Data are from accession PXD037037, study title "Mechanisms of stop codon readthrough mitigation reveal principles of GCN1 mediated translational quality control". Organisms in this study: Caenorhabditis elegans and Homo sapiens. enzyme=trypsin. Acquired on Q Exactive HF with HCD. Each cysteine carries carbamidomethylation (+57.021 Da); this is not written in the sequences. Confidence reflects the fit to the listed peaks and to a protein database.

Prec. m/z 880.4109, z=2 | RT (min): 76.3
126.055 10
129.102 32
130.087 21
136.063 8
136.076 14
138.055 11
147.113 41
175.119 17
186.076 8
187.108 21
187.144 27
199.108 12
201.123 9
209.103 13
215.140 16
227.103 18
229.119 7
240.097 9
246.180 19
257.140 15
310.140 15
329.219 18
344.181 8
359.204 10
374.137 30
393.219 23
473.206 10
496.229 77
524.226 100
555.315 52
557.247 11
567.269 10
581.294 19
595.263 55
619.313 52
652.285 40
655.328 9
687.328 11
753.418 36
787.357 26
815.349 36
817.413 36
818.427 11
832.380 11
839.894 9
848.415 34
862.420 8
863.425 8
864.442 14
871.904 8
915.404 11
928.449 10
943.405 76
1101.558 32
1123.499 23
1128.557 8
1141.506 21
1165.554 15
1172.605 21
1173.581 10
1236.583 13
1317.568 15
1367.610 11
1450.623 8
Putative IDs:
- [-17.0265]-QQFHAGYQPTPEM[+15.9949]VK, 99%
Chemical formula: C79H114N20O24S | Calculated monoisotopic mass: 1758.8036 Da | Organism: Caenorhabditis elegans | Observed mass: 1758.807 Da
Explained peaks:
129.102: y1-H2O+
130.087: y1-NH3+
136.076: imm(Y)
147.113: y1+
199.108: internal PT
209.103: internal HA
227.103: internal PE
240.097: b2+
246.180: y2+
329.219: y3-CH4SO+
374.137: internal PEM[+15.9949]
393.219: y3+
473.206: internal PEM[+15.9949]V
496.229: a4+
524.226: b4+
555.315: y5-CH4SO+
567.269: a5+
595.263: b5+
619.313: y5+
652.285: b6+
655.328: y12-CH4SO++
687.328: y12++
753.418: y7-CH4SO+
787.357: a7+
815.349: b7+
817.413: y7+
848.415: prec-CH4SO++
871.904: prec-NH3++
928.449: y8-NH3+
943.405: b8+
1101.558: y10-CH4SO+
1123.499: b10-H2O+
1141.506: b10+
1165.554: y10+
1236.583: y11+
1367.610: b12+